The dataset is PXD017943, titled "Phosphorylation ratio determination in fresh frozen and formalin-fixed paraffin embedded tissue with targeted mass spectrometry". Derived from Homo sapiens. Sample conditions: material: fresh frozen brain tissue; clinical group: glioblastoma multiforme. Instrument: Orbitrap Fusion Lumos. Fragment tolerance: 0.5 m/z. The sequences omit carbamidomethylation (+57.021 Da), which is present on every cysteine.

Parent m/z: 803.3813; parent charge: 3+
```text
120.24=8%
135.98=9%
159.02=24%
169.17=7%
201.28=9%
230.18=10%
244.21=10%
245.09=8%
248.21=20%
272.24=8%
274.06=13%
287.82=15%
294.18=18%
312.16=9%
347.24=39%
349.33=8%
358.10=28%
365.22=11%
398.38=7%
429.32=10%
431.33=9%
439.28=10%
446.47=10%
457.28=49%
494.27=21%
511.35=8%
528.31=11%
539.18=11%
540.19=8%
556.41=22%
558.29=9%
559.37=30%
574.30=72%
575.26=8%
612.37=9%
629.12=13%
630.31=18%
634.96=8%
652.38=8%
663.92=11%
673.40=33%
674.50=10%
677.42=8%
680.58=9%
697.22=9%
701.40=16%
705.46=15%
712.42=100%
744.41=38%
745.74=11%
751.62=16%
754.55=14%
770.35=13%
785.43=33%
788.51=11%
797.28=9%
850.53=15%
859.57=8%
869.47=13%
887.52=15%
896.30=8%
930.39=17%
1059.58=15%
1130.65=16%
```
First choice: AQS(+79.97)FDVASVPPVAEWAVPQSSR [0.95]
Formula: C104H159N28O36P; Theoretical neutral mass: 2407.1209 Da; Error: +0.5 ppm; Explained intensity: 42%; Cleavages seen: 10 of 21; Organism: Homo sapiens; Neutral mass: 2407.122 Da; Order not fixed by the main ion series: A1-D5, V6-V9, P11-V12, P18-Q19, S20-R22
Fragment matches: y13^2+ at 712.42, y5 at 574.30, y7 at 744.41, y6 at 673.40, immonium W at 159.02, b6-98 at 630.31, y8 at 930.39, y10 at 1130.65, b7-98 at 701.40, b9-98 at 887.52, y9 at 1059.58, y5^2+ at 287.82, b5 at 629.12, y12^2+ at 663.92, y6 iso1 at 674.50, y2-18 at 244.21, immonium F at 120.24, y5 iso1 at 575.26, b16-18^2+ at 859.57, y3 at 349.33